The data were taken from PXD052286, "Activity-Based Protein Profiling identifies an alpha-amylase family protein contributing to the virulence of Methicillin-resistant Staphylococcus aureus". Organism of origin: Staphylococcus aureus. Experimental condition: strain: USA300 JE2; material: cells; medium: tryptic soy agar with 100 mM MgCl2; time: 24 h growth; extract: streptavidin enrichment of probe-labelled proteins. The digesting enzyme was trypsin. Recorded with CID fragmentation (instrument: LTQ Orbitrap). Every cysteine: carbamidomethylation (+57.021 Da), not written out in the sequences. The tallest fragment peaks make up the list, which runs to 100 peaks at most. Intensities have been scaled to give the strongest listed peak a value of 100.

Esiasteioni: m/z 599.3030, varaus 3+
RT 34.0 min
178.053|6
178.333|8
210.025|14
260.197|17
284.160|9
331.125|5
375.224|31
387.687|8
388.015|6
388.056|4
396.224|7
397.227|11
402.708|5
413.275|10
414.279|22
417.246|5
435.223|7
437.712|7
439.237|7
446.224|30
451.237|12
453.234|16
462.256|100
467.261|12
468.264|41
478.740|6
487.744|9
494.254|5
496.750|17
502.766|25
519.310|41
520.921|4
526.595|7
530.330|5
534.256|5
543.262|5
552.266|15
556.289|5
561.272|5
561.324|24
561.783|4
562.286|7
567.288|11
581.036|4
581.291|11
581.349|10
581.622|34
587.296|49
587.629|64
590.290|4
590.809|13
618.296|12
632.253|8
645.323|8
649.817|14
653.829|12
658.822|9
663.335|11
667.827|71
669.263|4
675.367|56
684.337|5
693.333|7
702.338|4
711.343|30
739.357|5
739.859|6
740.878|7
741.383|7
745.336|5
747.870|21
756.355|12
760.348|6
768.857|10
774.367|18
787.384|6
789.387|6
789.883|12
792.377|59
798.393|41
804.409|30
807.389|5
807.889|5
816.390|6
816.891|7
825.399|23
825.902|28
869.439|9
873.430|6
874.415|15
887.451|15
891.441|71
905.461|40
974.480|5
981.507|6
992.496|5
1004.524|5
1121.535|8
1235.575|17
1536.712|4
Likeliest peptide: VTTPYTEISENVSDIK - 99%
PTMs: none
Calculated monoisotopic mass: 1794.8887 Da
Mass error: -0.9 ppm
Share of listed intensity explained: 48%
Backbone bonds with an ion: 12 of 15
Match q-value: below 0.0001
Source protein: Phosphoribosylformylglycinamidine synthase subunit PurL (purL, P65900)
Protein's organism: Staphylococcus aureus
Explained peaks: [(260.20, "y2"), (284.16, "b3-H2O"), (331.13, "int. SEN"), (375.22, "y3"), (402.71, "y7++"), (437.71, "y8-NH3++"), (446.22, "y8++"), (462.26, "y4"), (494.25, "y9-NH3++"), (502.77, "y9++"), (561.32, "y5"), (562.29, "b5"), (567.29, "y10++"), (645.32, "b6-H2O"), (663.34, "b6"), (675.37, "y6"), (739.36, "y13-NH3++"), (739.86, "y13-NH3++ iso1"), (747.87, "y13++"), (774.37, "b7-H2O"), (787.38, "y7-NH3"), (789.39, "y14-H2O++"), (789.88, "y14-NH3++"), (792.38, "b7"), (798.39, "y14++"), (804.41, "y7"), (873.43, "y8-H2O"), (874.42, "y8-NH3"), (887.45, "b8-H2O"), (891.44, "y8"), (905.46, "b8"), (974.48, "b9-H2O"), (992.50, "b9"), (1004.52, "y9"), (1121.54, "b10"), (1235.58, "b11"), (1536.71, "b14")]